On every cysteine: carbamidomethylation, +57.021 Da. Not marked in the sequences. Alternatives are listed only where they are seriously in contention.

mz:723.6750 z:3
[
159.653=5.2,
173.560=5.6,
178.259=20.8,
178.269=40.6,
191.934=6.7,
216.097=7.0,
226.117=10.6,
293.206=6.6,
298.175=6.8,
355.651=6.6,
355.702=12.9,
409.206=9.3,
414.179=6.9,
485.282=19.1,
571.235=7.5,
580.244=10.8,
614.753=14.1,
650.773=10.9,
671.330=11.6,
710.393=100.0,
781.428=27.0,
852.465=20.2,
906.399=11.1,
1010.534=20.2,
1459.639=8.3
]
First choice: M(+15.99)SHPSGPYSQASAAAPQPAAAR
Confidence: 90%
Elemental formula: C91H141N29O31S
Mass error: -1.7 ppm
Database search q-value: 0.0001
Peak labels: 216.097 is int SQ, 226.117 is int PQ, 355.651 is b7++, 355.702 is y7++, 485.282 is y5, 571.235 is b11-H2O++, 580.244 is b11++, 614.753 is b12-H2O++, 650.773 is b13-NH3++, 710.393 is y7, 781.428 is y8, 852.465 is y9, 1010.534 is y11, 1459.639 is b15

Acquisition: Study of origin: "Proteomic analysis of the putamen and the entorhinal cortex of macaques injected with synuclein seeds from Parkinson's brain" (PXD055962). Recorded for this sample: organism: Papio (baboon). Enzyme used for proteolysis: trypsin. For these measurements the instrument was Orbitrap Fusion Lumos and fragmentation was done by HCD.